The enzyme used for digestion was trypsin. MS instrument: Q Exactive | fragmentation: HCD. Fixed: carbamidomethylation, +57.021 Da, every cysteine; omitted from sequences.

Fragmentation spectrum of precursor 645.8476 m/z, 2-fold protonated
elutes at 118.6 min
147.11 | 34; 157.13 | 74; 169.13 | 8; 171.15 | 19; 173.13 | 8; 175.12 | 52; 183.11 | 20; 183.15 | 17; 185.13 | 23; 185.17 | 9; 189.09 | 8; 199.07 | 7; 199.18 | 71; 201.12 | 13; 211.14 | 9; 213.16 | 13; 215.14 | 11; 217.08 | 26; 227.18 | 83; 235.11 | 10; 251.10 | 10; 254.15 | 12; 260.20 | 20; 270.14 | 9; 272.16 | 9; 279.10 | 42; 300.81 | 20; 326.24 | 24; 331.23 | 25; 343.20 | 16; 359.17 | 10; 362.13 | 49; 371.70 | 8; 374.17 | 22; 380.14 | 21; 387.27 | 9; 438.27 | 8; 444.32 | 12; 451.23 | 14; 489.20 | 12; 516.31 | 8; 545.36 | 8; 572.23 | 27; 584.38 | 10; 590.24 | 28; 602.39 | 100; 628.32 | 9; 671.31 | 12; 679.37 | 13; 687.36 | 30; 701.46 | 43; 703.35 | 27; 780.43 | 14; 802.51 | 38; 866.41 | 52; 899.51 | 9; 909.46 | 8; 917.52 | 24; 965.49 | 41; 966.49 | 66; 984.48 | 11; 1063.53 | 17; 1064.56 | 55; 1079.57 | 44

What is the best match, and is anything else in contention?
(-17.03)-QVYDTVGTIALK
Assignment confidence: 90%

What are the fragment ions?
147.11 = y1+, 260.20 = y2+, 331.23 = y3+, 444.32 = y4+, 545.36 = y5+, 602.39 = y6+, 701.46 = y7+, 802.51 = y8+, 917.52 = y9+, 374.17 = b3+, 489.20 = b4+, 590.24 = b5+, 584.38 = y6-H2O+, 899.51 = y9-H2O+, 572.23 = b5-H2O+, 671.31 = b6-H2O+, 183.11 = a2+, 254.15 = int. GTI-H2O, 272.16 = int. GTI, 343.20 = int. GTIA, 362.13 = int. YDT-H2O, 380.14 = int. YDT
Looks chimeric with: TGKPFNPLLGETYELVR (3+, m/z 645.35): 175.12 = y1+, 387.27 = y3+, 516.31 = y4+, 780.43 = y6+, 966.49 = y8+, 1079.57 = y9+